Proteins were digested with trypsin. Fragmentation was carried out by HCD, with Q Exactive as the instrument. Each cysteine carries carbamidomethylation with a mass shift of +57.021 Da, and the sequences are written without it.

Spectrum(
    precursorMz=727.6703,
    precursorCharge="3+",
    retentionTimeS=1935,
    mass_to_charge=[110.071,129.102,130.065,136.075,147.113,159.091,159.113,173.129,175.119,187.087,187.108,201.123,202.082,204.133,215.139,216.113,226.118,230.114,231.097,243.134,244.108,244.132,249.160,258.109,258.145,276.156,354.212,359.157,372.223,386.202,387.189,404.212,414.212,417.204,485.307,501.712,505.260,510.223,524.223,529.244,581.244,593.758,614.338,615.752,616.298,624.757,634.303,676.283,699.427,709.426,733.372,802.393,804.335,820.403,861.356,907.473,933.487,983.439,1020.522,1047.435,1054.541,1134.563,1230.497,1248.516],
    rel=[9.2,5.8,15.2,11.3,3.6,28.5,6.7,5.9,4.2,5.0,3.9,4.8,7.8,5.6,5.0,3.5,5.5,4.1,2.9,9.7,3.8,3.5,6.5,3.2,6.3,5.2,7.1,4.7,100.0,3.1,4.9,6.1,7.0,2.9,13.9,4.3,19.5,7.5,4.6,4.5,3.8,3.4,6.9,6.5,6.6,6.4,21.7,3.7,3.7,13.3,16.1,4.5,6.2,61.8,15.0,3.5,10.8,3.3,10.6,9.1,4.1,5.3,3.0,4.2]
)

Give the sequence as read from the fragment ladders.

Given a precursor m/z of 727.6703 and a charge of 3+, the neutral mass equals 2179.989 Da.

y series read C-terminus first; origin at water plus a proton (19.018):
y1 147.113: +128.095 = K
y2 276.156: +129.043 = E
y3 404.212: +128.056 = Q
y4 505.260: +101.048 = T
y5 634.303: +129.043 = E
y6 733.372: +99.069 = V
y7 820.403: +87.031 = S
y8 933.487: +113.084 = L/I
y9 1020.522: +87.035 = S
y10 1134.563: +114.041 = N
End of the y ladder to MH+: 1046.43 = a stretch that the mass alone does not identify

b ladder from the N-terminus, baseline proton = 1.007:
b(n) 414.212: +413.205 = a stretch that the mass alone does not identify
b(n) 529.244: +115.032 = D
b(n) 676.283: +147.039 = M(+15.99)
b(n) 804.335: +128.052 = Q
b(n) 861.356: +57.021 = G
b(n) 1047.435: +186.079 = W
b(n) 1248.516: +201.081 = a gap that fits N + S (order open)

Combined: <gap 413.205>DM[+15.9949]QGWNSLSVETQEK. These steps give only the mass of each gap. Leu and Ile weigh the same, so both are written L.

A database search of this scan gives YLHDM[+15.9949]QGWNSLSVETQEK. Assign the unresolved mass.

413.205 = YLH (calculated 413.206)
The whole peptide comes to 2179.984 Da, against 2179.989 measured.

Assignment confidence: 0.99
Labelled peaks:
- Imm-H, 110.071
- y1-H2O, 129.102
- Imm-Y, 136.075
- y1, 147.113
- Imm-W, 159.091
- internal-SV-CO, 159.113
- internal-SL-CO, 173.129
- internal-SV, 187.108
- internal-SL, 201.123
- internal-NS, 202.082
- internal-GW-CO, 216.113
- internal-TQ, 230.114
- internal-ET, 231.097
- internal-GW, 244.108
- y4-H2O 2+, 244.132
- a2, 249.160
- internal-QE, 258.109
- y2-H2O, 258.145
- y2, 276.156
- internal-ETQ, 359.157
- y3-H2O, 386.202
- y3-NH3, 387.189
- y3, 404.212
- b3, 414.212
- y4, 505.260
- b8 2+, 524.223
- b4, 529.244
- b9 2+, 581.244
- b10-H2O 2+, 615.752
- y5-H2O, 616.298
- b10 2+, 624.757
- y5, 634.303
- b5, 676.283
- y6, 733.372
- y7-H2O, 802.393
- b6, 804.335
- y7, 820.403
- b7, 861.356
- y8, 933.487
- b8-CH4SO, 983.439
- y9, 1020.522
- b8, 1047.435
- y10, 1134.563
- b10-H2O, 1230.497
- b10, 1248.516